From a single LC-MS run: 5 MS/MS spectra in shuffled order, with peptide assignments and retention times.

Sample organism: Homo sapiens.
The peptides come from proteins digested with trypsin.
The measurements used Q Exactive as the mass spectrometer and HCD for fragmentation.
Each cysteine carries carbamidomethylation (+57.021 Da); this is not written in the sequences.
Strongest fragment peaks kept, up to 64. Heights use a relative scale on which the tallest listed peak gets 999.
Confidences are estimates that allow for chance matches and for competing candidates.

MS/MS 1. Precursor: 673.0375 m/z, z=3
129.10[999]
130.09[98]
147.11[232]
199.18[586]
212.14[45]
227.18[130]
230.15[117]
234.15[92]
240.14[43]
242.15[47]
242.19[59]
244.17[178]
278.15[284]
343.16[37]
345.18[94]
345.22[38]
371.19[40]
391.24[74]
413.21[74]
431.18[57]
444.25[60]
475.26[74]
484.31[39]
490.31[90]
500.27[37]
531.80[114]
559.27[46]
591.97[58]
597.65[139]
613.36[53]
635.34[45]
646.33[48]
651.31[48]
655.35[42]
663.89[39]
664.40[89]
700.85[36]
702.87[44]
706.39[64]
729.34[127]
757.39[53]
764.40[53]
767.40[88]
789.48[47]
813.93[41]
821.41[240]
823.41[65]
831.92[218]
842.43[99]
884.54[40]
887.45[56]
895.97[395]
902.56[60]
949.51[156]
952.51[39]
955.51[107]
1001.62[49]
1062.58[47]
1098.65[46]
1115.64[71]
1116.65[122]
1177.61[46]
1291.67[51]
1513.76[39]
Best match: IIKEEINDIKDTDVIMK
Est. probability: 99%
Fragment assignments: 129.10 [y1-H2O]; 199.18 [a2]; 895.97 [y15(2+)]; 278.15 [y2]; 821.41 [y7]; 147.11 [y1]; 831.92 [y14(2+)]; 949.51 [y8]; 597.65 [y15(3+)]; 227.18 [b2]; 531.80 [y9(2+)]; 955.51 [b8]; 130.09 [y1-NH3]; 345.18 [int KDT]; 234.15 [b4-NH3(2+)]; 490.31 [y4]; 767.40 [y13(2+)]; 391.24 [y3]; 475.26 [y8(2+)]; 823.41 [y14-NH3(2+)]; 706.39 [y6]; 242.19 [int IK]; 431.18 [int DTDV]; 887.45 [y15-NH3(2+)]; 613.36 [b5]; 764.40 [b13(2+)]; 1291.67 [y11]; 646.33 [y11(2+)]; 1062.58 [y9]; 1177.61 [y10]; 635.34 [y16(3+)]; 702.87 [y12(2+)]; 813.93 [b14(2+)]; 952.51 [y16(2+)]; 484.31 [b4]; 500.27 [int IKEE]; 343.16 [int IND]
RT: 43.8 min

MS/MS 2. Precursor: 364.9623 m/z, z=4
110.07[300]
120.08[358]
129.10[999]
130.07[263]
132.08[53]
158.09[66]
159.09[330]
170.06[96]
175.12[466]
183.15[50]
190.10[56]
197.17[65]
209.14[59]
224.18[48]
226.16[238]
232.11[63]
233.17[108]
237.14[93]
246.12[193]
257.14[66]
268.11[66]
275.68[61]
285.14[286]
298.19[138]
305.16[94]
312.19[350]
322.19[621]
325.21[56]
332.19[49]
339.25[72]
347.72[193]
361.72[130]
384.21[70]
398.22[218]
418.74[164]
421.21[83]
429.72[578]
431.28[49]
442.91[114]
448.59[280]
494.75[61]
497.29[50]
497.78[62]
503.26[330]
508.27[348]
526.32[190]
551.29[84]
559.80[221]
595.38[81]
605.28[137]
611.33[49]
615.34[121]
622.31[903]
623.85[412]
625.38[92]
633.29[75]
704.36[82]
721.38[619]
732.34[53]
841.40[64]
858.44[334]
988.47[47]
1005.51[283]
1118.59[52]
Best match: LPKIFHVNWFR
Est. probability: 99%
Fragment assignments: 622.31 [y4]; 322.19 [y2]; 721.38 [y5]; 429.72 [y6(2+)]; 175.12 [y1]; 623.85 [y9(2+)]; 120.08 [imm F]; 508.27 [y3]; 858.44 [y6]; 159.09 [imm W]; 503.26 [y7(2+)]; 110.07 [imm H]; 285.14 [int FH]; 1005.51 [y7]; 448.59 [y10(3+)]; 226.16 [int PK]; 559.80 [y8(2+)]; 398.22 [int IFH]; 246.12 [y3-NH3(2+)]; 526.32 [int KIFH]; 605.28 [y4-NH3]; 615.34 [y9-NH3(2+)]; 305.16 [y2-NH3]; 237.14 [int HV]; 551.29 [y8-NH3(2+)]; 421.21 [y6-NH3(2+)]; 704.36 [y5-NH3]; 384.21 [int FHV]; 257.14 [int FH-CO]; 158.09 [y1-NH3]; 494.75 [y7-NH3(2+)]; 209.14 [int HV-CO]; 1118.59 [y8]; 183.15 [a2]; 497.29 [int IFHV]
RT: 54.7 min

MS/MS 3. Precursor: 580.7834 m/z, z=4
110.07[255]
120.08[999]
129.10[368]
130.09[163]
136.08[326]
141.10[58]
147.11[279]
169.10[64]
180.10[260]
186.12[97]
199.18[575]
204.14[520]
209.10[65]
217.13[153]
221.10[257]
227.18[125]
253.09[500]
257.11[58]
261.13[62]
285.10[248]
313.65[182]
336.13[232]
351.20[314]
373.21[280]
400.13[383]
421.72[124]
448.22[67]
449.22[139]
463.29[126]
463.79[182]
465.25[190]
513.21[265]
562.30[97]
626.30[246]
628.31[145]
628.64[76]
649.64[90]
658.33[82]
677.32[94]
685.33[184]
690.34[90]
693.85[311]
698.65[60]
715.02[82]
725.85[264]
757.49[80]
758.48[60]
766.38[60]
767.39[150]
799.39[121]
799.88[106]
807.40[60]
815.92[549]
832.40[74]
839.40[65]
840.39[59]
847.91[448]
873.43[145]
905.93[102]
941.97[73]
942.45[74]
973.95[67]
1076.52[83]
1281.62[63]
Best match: IIM(+15.99)HDPFAM(+15.99)RPFFGYNFGK
Est. probability: 99%
Fragment assignments: 120.08 [imm F]; 199.18 [a2]; 815.92 [y14-CH4SO(2+)]; 204.14 [y2]; 253.09 [int HD]; 847.91 [y14(2+)]; 400.13 [int M(+15.99)HD]; 129.10 [y1-H2O]; 136.08 [imm Y]; 351.20 [y3]; 693.85 [y12-CH4SO(2+)]; 147.11 [y1]; 513.21 [int IM(+15.99)HD]; 725.85 [y12(2+)]; 110.07 [imm H]; 285.10 [int M(+15.99)H]; 626.30 [b5]; 465.25 [y4]; 685.33 [y6]; 313.65 [b5(2+)]; 130.09 [y1-NH3]; 767.39 [y13-CH4SO(2+)]; 628.31 [y5]; 449.22 [int PFFG]; 227.18 [b2]; 799.39 [y13(2+)]; 562.30 [b5-CH4SO]; 186.12 [y2-H2O]; 690.34 [y11(2+)]; 649.64 [y16(3+)]; 1076.52 [y9]; 658.33 [y11-CH4SO(2+)]; 832.40 [y7]; 448.22 [y4-NH3]; 973.95 [y16(2+)]; 839.40 [y14-NH3(2+)]; 261.13 [int IM(+15.99)]; 698.65 [y17(3+)]; 257.11 [int M(+15.99)H-CO]
RT: 54.9 min

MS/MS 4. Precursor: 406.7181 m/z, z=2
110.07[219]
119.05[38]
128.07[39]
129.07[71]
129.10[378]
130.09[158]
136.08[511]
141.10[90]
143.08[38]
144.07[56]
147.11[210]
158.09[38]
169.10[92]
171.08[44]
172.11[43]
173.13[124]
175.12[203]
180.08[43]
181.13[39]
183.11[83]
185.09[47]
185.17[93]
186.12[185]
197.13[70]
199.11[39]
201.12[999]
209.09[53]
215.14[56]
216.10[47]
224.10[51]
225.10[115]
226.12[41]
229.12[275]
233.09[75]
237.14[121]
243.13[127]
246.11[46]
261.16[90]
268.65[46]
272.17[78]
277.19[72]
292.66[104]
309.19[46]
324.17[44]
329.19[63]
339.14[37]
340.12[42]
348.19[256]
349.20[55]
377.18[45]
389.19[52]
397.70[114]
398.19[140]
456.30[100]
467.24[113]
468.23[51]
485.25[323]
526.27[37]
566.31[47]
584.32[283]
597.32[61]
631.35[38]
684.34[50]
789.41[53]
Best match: DLVHSNK
Est. probability: 99%
Fragment assignments: 201.12 [a2]; 129.10 [y1-H2O]; 485.25 [y4]; 584.32 [y5]; 229.12 [b2]; 348.19 [y3]; 110.07 [imm H]; 147.11 [y1]; 130.09 [y1-NH3]; 243.13 [y4(2+)]; 237.14 [int VH]; 225.10 [int HS]; 467.24 [y4-H2O]; 292.66 [y5(2+)]; 261.16 [y2]; 349.20 [y6(2+)]; 468.23 [y4-NH3]; 566.31 [y5-H2O]; 324.17 [int VHS]
RT: 11.9 min

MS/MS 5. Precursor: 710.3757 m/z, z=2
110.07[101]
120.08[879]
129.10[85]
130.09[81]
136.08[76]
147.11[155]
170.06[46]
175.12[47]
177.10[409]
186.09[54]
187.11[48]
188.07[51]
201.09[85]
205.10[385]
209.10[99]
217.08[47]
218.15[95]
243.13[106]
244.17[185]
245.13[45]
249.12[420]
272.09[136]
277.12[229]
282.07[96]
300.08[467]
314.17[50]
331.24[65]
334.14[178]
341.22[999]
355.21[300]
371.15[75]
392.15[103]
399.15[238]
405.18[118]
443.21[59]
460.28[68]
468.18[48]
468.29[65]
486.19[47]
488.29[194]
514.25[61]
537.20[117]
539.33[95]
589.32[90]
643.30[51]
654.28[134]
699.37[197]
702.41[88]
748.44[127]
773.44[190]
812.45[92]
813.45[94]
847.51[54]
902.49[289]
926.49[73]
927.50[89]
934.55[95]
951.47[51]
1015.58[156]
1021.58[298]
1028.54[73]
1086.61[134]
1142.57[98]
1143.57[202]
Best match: GFEALEALEEALK
Est. probability: 99%
Fragment assignments: 120.08 [imm F]; 177.10 [a2]; 205.10 [b2]; 902.49 [y8]; 773.44 [y7]; 334.14 [b3]; 1015.58 [y9]; 147.11 [y1]; 1086.61 [y10]; 405.18 [b4]; 589.32 [y5]; 702.41 [y6]; 129.10 [y1-H2O]; 130.09 [y1-NH3]; 460.28 [y4]; 331.24 [y3]; 443.21 [int EALE]; 314.17 [int EAL]
RT: 57.4 min